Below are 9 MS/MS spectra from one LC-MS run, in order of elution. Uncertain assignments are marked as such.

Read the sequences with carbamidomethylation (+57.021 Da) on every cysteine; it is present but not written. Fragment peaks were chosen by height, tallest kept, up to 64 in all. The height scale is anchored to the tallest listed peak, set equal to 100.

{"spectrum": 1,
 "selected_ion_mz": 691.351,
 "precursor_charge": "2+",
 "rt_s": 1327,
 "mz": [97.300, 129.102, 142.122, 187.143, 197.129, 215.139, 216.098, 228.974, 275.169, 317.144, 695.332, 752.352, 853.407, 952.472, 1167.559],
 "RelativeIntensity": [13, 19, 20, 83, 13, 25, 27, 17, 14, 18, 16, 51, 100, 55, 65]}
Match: ITSGAVTGGFSEQK
Posterior probability: 0.90
Could also be: none found
Annotation:
* 129.102 = y1-H2O+
* 187.143 = a2+
* 197.129 = b2-H2O+
* 215.139 = b2+
* 216.098 = int(SGA)
* 275.169 = y2+
* 317.144 = int(TSGA)
* 695.332 = y6+
* 752.352 = y7+
* 853.407 = y8+
* 952.472 = y9+
* 1167.559 = y12+

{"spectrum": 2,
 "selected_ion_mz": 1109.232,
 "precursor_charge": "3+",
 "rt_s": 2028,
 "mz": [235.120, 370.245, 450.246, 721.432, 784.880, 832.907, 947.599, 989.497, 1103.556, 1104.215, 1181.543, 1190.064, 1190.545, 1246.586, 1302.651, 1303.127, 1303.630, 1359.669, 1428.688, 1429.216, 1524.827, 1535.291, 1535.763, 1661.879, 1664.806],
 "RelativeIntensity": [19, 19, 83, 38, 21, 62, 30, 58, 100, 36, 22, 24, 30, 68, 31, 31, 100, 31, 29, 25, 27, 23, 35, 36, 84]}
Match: KQLTHLLIYNNGEHPHQAQNPEVVDFAGR
Posterior probability: 0.90
Could also be: none found
Annotation:
* 235.120 = int(HP)
* 370.245 = b3+
* 450.246 = y4+
* 721.432 = b6+
* 832.907 = y15++
* 947.599 = b8+
* 989.497 = y9+
* 1103.556 = y10+
* 1181.543 = y21-NH3++
* 1190.064 = y21++
* 1246.586 = y22++
* 1302.651 = y12+
* 1303.127 = y23++
* 1359.669 = y24++
* 1524.827 = b13+
* 1535.291 = y27++
* 1661.879 = b14+
* 1664.806 = y15+

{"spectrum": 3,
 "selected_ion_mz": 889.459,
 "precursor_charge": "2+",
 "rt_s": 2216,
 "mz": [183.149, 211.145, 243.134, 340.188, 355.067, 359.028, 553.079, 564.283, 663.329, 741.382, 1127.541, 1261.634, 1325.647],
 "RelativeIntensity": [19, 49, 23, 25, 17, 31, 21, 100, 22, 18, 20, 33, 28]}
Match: IEPLPTPM[+15.9949]AATPAEPAR
Posterior probability: 0.90
Could also be: none found
Annotation:
* 183.149 = int(PL-CO)
* 211.145 = int(PL)
* 243.134 = b2+
* 340.188 = b3+
* 564.283 = y11++
* 663.329 = y13++
* 741.382 = y7+
* 1127.541 = y11+
* 1325.647 = y13+

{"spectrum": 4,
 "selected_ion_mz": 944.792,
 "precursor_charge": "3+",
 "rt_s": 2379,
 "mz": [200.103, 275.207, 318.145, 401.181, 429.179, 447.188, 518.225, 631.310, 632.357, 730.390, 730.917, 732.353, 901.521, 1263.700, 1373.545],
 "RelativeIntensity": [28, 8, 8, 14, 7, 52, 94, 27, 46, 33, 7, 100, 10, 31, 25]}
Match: AQFSM[+15.9949]VYDHYDPVPQHVADEVIKK
Posterior probability: 0.60
Could also be: none found
Annotation:
* 200.103 = b2+
* 275.207 = y2+
* 632.357 = y11++
* 1263.700 = y11+
* 1373.545 = b11+

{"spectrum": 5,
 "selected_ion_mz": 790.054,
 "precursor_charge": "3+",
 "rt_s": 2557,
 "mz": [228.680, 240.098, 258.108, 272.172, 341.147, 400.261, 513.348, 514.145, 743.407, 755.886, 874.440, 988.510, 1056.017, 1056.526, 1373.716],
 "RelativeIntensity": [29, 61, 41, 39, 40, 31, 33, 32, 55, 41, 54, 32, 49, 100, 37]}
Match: EQTADLEAHGTDIIMDDIKPR
Posterior probability: 0.90
Could also be: none found
Annotation:
* 240.098 = b2-H2O+
* 258.108 = b2+
* 272.172 = y2+
* 341.147 = b3-H2O+
* 400.261 = y3+
* 513.348 = y4+
* 743.407 = y6+
* 755.886 = y13++
* 874.440 = y7+
* 1056.017 = y19++
* 1056.526 = y19++ isotope
* 1373.716 = y12+

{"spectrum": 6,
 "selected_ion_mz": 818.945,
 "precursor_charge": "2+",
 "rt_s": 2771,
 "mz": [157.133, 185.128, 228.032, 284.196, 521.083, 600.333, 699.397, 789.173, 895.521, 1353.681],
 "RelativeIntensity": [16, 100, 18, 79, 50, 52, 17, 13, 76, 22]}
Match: ALVVEDDPVVGPDLAK
Posterior probability: 0.90
Could also be: none found
Annotation:
* 157.133 = a2+
* 185.128 = b2+
* 284.196 = b3+
* 600.333 = y6+
* 699.397 = y7+
* 895.521 = y9+
* 1353.681 = y13+

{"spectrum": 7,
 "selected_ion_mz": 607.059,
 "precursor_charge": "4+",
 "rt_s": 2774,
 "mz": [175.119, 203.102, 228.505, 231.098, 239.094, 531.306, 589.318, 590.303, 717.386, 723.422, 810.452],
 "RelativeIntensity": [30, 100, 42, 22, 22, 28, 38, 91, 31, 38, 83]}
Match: TEDGQDTLHATAYVLSQGHLIR
Posterior probability: 0.60
Could also be: none found
Annotation:
* 175.119 = y1+
* 203.102 = a2+
* 231.098 = b2+
* 723.422 = y6+
* 810.452 = y7+

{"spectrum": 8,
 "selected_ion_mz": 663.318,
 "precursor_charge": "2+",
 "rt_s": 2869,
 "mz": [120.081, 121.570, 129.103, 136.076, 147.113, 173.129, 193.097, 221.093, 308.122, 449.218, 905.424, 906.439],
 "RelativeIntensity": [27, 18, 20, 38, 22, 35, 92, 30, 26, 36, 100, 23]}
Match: GYSLGNWVCAAK
Posterior probability: 0.90
Could also be: none found
Annotation:
* 129.103 = y1-H2O+
* 136.076 = immonium Y
* 147.113 = y1+
* 193.097 = a2+
* 221.093 = b2+
* 308.122 = b3+
* 449.218 = y4+
* 905.424 = y8+

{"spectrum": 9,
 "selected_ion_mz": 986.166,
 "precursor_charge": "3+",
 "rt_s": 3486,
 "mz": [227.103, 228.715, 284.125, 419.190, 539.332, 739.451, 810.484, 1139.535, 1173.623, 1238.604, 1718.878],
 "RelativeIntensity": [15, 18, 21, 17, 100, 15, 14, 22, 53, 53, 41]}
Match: YIHPASGAQVDVPEGYVTDFASIPAPVR
Posterior probability: 0.60
Could also be: none found
Annotation:
* 227.103 = int(PE)
* 284.125 = int(PEG)
* 539.332 = y5+
* 739.451 = y7+
* 810.484 = y8+
* 1139.535 = b11+
* 1173.623 = y11+
* 1238.604 = b12+
* 1718.878 = y16+

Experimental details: The specimen is from Caulobacter vibrioides. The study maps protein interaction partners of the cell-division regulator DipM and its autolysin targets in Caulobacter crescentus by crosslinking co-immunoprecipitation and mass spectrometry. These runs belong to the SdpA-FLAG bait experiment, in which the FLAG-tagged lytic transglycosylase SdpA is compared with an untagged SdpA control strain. Sample details: strain: NA1000 derivative; material: cells; extract: anti-FLAG co-immunoprecipitation after formaldehyde crosslinking. Digested with trypsin. Run on Q Exactive Plus, fragmented with HCD.